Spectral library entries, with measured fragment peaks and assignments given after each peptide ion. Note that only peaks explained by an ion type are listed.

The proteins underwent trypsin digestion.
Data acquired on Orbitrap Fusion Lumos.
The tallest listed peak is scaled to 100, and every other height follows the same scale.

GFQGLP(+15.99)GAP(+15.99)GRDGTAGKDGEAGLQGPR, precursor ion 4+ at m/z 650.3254
171.076=13.3 <internal-P(+15.99)G>
171.113=6.4 <internal-GL>
175.118=6.1 <y1>
177.102=31.8 <a2>
186.088=8.0 <internal-QG>
186.123=5.1 <internal-GK>
205.097=13.0 <b2>
242.114=15.4 <internal-P(+15.99)GA>
242.151=4.1 <internal-LQ>
276.136=3.9 <internal-FQ>
299.173=10.4 <internal-QGL>
329.195=6.3 <y3>
333.156=4.9 <b3>
390.177=11.5 <b4>
457.256=6.9 <y4>
486.233=4.3 <b5-NH3>
564.298=5.3 <y11^2>
570.339=4.8 <y5>
618.976=11.0 <y19^3>
627.360=15.7 <y6>
661.661=6.3 <y21^3>
698.395=23.8 <y7>
699.346=100.0 <y22^3>
737.029=3.1 <y23^3>
827.440=8.7 <y8>
857.413=3.9 <b9>
862.429=3.3 <y18-H2O^2>
884.459=32.0 <y9>
919.444=4.1 <y19-NH3^2>
919.941=5.4 <y19-NH3^2 M+1>
927.961=30.1 <y19^2>
963.470=7.1 <y20^2>
983.475=3.5 <y21-NH3^2>
986.456=3.9 <b21^2>
991.989=15.7 <y21^2>
992.490=20.9 <y21^2 M+1>
999.486=33.1 <y10>
1040.007=3.7 <y22-NH3^2>
1048.516=30.4 <y22^2>
1212.574=5.2 <b26^2>
How sure: fairly confident